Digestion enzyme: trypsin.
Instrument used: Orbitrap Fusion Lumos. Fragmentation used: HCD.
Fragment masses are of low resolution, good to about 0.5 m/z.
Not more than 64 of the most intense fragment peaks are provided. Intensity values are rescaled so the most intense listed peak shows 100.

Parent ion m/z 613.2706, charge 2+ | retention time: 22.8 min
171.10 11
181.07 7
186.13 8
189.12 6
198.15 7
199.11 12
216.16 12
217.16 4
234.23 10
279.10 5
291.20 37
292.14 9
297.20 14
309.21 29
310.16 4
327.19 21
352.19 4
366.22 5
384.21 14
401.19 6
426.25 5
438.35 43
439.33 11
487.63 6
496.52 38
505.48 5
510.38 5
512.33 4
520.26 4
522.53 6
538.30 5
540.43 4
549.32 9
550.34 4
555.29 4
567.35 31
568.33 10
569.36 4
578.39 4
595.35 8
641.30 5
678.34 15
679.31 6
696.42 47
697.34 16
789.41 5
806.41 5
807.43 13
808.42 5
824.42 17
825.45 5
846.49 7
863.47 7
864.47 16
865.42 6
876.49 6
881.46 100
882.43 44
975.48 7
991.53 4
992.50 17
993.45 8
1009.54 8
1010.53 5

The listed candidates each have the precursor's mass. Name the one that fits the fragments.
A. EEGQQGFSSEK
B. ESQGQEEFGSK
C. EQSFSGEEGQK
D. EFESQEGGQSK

B, sequence ESQGQEEFGSK. The matched b and y ions number 2 for A, 11 for B, 1 for C and 4 for D.

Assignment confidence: 99%
Annotated peaks: 234.23 is y2 | 291.20 is y3 | 438.35 is y4 | 567.35 is y5 | 696.42 is y6 | 824.42 is y7 | 881.46 is y8 | 1009.54 is y9 | 505.48 is y9 2+ | 992.50 is b9 | 216.16 is y2-H2O | 678.34 is y6-H2O | 806.41 is y7-H2O | 807.43 is y7-NH3 | 863.47 is y8-H2O | 864.47 is y8-NH3 | 991.53 is y9-H2O | 496.52 is y9-H2O 2+ | 199.11 is b2-H2O | 327.19 is b3-H2O | 384.21 is b4-H2O | 512.33 is b5-H2O | 641.30 is b6-H2O | 975.48 is b9-NH3 | 189.12 is a2 | 439.33 is y4 M+1 | 568.33 is y5 M+1 | 697.34 is y6 M+1 | 808.42 is y7-NH3 M+1 | 825.45 is y7 M+1 | 865.42 is y8-NH3 M+1 | 882.43 is y8 M+1 | 993.45 is b9 M+1 | 1010.53 is y9 M+1